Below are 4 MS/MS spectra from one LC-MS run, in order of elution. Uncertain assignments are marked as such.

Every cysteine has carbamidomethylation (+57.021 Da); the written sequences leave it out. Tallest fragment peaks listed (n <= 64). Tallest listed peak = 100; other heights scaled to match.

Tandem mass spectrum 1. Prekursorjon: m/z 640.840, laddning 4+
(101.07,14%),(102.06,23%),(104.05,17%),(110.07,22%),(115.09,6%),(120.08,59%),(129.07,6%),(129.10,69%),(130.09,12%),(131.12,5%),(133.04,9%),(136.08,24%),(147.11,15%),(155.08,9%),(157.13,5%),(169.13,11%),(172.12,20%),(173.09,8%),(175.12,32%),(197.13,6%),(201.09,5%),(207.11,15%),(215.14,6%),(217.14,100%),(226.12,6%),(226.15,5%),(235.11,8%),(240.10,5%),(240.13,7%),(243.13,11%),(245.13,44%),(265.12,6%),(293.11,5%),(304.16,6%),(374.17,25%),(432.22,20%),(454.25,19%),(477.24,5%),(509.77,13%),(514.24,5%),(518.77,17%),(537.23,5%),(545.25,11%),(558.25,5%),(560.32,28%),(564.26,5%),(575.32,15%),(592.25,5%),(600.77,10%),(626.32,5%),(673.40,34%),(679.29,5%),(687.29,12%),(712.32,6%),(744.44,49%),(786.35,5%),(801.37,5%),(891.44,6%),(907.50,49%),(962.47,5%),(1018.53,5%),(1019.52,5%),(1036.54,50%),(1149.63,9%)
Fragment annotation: 101.07 is a1 | 102.06 is immonium E | 136.08 is immonium Y | 175.12 is y1 | 240.10 is b2-H2O
Peptide: QEEIQQKTKAVQLQ[Deamidated]YALDAQAR (15%); or QEEIQQKTKAVQ[Deamidated]LQYALDAQAR (10%); or QEEIQ[Deamidated]QKTKAVQLQYALDAQAR (10%); or QEEIQQ[Deamidated]KTKAVQLQYALDAQAR (10%)

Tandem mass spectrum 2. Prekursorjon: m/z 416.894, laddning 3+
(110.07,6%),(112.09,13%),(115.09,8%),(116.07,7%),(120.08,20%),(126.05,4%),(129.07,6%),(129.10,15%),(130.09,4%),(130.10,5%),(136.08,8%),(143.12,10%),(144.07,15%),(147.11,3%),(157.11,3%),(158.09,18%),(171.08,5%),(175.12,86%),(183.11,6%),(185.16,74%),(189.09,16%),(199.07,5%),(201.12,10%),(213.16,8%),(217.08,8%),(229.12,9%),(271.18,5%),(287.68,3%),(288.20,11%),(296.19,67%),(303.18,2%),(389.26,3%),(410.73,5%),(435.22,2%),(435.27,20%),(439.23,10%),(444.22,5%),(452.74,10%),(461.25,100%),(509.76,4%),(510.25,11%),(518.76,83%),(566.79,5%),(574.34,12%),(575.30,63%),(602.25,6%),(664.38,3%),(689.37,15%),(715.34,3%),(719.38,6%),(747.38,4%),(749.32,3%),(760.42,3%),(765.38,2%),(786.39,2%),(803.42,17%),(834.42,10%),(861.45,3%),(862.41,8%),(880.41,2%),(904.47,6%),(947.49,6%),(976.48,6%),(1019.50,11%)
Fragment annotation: 112.09 is immonium R-NH3 | 120.08 is immonium F | 157.11 is y1-H2O | 158.09 is y1-NH3 | 175.12 is y1 | 185.16 is a2 | 189.09 is int(DT-CO) | 199.07 is int(DT-H2O) | 201.12 is int(LD-CO) | 213.16 is b2 | 217.08 is int(DT) | 229.12 is int(LD) | 271.18 is y2-NH3 | 287.68 is y4-NH3 2+ | 288.20 is y2 | 296.19 is y4 2+ | 410.73 is y6 2+ | 435.27 is y3 | 452.74 is y7-NH3 2+ | 461.25 is y7 2+ | 509.76 is y8-H2O 2+ | 510.25 is y8-NH3 2+ | 518.76 is y8 2+ | 566.79 is y9-NH3 2+ | 574.34 is y4-NH3 | 575.30 is y9 2+ | 689.37 is y5-NH3 | 803.42 is y6-NH3 | 904.47 is y7-NH3 | 1019.50 is y8-NH3
Peptide: VLDTNDRFLR (90%)
Bonds covered: 8 of 9
Order not fixed by the main ion series: N5-D6

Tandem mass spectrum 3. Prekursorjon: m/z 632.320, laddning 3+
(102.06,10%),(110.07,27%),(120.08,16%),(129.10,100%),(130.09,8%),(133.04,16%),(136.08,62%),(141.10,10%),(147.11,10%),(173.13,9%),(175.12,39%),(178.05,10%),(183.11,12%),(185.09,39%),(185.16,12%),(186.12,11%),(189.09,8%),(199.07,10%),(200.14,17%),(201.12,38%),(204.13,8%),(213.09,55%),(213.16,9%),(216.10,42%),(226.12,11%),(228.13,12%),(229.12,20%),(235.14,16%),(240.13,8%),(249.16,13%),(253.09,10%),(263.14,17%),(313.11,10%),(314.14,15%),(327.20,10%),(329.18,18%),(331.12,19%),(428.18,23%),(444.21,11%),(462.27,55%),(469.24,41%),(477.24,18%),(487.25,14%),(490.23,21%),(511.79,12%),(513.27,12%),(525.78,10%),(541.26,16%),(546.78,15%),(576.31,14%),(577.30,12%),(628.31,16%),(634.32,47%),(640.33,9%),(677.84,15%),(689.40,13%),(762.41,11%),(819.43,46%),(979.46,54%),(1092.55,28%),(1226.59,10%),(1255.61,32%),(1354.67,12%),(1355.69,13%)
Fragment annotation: 133.04 is immonium C(cam) | 136.08 is immonium Y | 173.13 is int(SI-CO) | 175.12 is y1 | 183.11 is int(SI-H2O) | 185.09 is a2 | 185.16 is int(IV-CO) | 186.12 is int(GK) | 200.14 is int(NI-CO) | 201.12 is int(SI) | 213.09 is b2 | 213.16 is int(IV) | 216.10 is int(TN) | 228.13 is int(NI) | 235.14 is int(VY-CO) | 263.14 is int(VY) | 313.11 is int(DTN-H2O) | 314.14 is b3 | 327.20 is int(NIV) | 329.18 is int(TNI) | 331.12 is int(DTN) | 428.18 is b4 | 444.21 is int(DTNI) | 462.27 is y4 | 490.23 is y9 2+ | 513.27 is a5 | 541.26 is b5 | 546.78 is y10 2+ | 628.31 is y11 2+ | 634.32 is y6 | 640.33 is b6 | 677.84 is y12 2+ | 762.41 is y7 | 819.43 is y8 | 979.46 is y9 | 1092.55 is y10 | 1255.61 is y11 | 1354.67 is y12 | 1355.69 is y12 13C
Peptide: PDTNIVYLCGKGDSSIR (90%)
Bonds covered: 12 of 16
Protein: Coronin-1A (CORO1A, P31146)
Order not fixed by the main ion series: P1-D2, G12-D13, S14-I16

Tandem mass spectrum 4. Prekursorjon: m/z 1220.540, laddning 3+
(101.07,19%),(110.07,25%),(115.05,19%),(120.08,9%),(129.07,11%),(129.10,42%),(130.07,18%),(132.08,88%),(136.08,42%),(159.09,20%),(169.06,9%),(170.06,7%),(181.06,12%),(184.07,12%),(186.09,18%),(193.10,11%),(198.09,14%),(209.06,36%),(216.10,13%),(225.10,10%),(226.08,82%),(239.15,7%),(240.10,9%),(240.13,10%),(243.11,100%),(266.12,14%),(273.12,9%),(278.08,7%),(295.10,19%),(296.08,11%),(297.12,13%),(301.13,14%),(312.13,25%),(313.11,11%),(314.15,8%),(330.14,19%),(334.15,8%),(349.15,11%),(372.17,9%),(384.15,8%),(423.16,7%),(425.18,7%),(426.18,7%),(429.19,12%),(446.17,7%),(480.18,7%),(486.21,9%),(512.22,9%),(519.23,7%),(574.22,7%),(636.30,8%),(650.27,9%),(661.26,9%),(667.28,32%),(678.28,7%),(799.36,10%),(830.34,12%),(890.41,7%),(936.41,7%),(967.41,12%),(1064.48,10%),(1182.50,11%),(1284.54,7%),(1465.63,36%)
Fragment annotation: 101.07 is immonium Q | 110.07 is immonium H | 120.08 is immonium F | 136.08 is immonium Y | 159.09 is immonium W | 186.09 is int(QG) | 198.09 is int(QS-H2O) | 216.10 is int(QS) | 225.10 is b2-H2O | 226.08 is b2-NH3 | 243.11 is b2 | 266.12 is int(QH) | 273.12 is int(SQG) | 301.13 is int(HY) | 312.13 is b3-H2O | 313.11 is b3-NH3 | 314.15 is int(QQG) | 330.14 is b3 | 334.15 is int(FW) | 349.15 is int(QGY) | 372.17 is int(WGQ) | 429.19 is int(NQW) | 486.21 is int(YHQG) | 512.22 is y4-H2O | 519.23 is int(GQFW) | 661.26 is b6-NH3 | 667.28 is y5 | 678.28 is b6 | 799.36 is int(PWSQHY) | 830.34 is y6 | 967.41 is y7 | 1182.50 is y9 | 1465.63 is y11
Peptide: NQSQGYNQWQQGQFWGQKPWSQHYHQGYY with an M+1 precursor (60%); or NQSQGYNQWQQGQFWGQ[Deamidated]KPWSQHYHQGYY (10%); or NQSQGYN[Deamidated]QWQQGQFWGQKPWSQHYHQGYY (5%)

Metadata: Taxonomy: Homo sapiens. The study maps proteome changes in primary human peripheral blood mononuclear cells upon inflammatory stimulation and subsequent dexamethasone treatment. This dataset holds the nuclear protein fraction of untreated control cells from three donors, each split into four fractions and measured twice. Sample conditions: material: peripheral blood mononuclear cells; treatment: untreated control; extract: nuclear proteins; method: Q Exactive LC-MS/MS. Ions fragmented via HCD.